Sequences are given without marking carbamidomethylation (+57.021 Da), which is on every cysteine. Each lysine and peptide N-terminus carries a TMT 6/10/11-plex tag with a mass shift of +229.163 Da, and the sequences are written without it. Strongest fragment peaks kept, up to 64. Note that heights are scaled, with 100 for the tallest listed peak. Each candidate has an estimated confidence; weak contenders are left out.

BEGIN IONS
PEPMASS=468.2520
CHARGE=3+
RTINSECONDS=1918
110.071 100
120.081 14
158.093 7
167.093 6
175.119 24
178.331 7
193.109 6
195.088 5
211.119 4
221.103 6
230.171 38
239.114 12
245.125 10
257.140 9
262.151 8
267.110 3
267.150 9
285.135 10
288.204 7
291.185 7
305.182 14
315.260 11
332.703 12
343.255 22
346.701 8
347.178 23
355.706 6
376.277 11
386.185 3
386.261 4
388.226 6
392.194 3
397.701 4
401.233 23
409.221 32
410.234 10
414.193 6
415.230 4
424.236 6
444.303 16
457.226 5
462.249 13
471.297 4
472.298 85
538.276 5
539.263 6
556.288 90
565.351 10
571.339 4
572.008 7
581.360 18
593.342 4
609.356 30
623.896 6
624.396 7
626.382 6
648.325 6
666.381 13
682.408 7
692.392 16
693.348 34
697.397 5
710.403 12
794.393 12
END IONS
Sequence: LEHTHFFSR
Assignment confidence: near certain
Chemical formula: C62[13C]4H96N17[15N]O16
Protein: Ester hydrolase C11orf54 (C11orf54, Q9H0W9)
Residues: 264-272
Species: Homo sapiens
Measured neutral mass: 1401.734 Da
Residues the ladder does not order: none
Peak labels: immonium H 110.071 | immonium F 120.081 | y1-NH3 158.093 | y1 175.119 | internal HT-CO 211.119 | internal HT-H2O 221.103 | tag ion 230.171 | internal HT 239.114 | y2-NH3 245.125 | internal HF-CO 257.140 | y2 262.151 | internal EH 267.110 | internal HF 285.135 | b3 2+ 305.182 | a1 315.260 | b1 343.255 | b4-H2O 2+ 346.701 | y5 2+ 347.178 | b4 2+ 355.706 | internal THF 386.185 | y3-NH3 392.194 | y6 2+ 397.701 | y3 409.221 | b5-H2O 2+ 415.230 | b5 2+ 424.236 | a2 444.303 | y7-H2O 2+ 457.226 | precursor-H2O 3+ 462.249 | b2 472.298 | y4-H2O 538.276 | y4-NH3 539.263 | y4 556.288 | a3 581.360 | b3 609.356 | a4 682.408 | b4-H2O 692.392 | y5 693.348 | b4 710.403 | y6 794.393

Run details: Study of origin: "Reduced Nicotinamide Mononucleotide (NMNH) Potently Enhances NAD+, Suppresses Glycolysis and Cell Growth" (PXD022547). The sample material stems from Homo sapiens. The sample: material: cultured cells. Proteins were digested with trypsin. Run on Orbitrap Fusion Lumos, fragmented with HCD.